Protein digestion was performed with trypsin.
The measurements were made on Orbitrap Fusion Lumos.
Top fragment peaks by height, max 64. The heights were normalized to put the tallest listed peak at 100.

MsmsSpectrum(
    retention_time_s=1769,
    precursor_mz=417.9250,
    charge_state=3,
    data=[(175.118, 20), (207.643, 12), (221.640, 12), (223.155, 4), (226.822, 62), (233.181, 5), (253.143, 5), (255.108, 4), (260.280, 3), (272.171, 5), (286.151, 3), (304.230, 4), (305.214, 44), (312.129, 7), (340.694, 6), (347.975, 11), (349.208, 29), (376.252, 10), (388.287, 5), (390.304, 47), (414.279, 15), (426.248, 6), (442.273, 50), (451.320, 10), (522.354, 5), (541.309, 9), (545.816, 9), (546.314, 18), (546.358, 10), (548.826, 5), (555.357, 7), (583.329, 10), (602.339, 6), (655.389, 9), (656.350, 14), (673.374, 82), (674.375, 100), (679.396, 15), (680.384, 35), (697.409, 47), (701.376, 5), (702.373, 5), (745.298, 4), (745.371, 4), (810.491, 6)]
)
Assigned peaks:
442.27 b1
697.41 y6
305.21 tag ion
680.38 y6-NH3
349.21 y6^2
175.12 y1
679.40 y6-H2O
414.28 a1
221.64 b1^2
583.33 y5-NH3
555.36 b2
340.69 y6-NH3^2
810.49 y7
426.25 internal-PTAR
272.17 y2
Shortlist:
1) (tmtpro)-HIPTARPR | 95%
Chemical formula: C49[13C]7H95N17[15N]2O13; Calculated mass: 1250.7532 Da; Error: -0.0 ppm; Matched intensity: 39%; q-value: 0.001; Observed mass: 1250.753 Da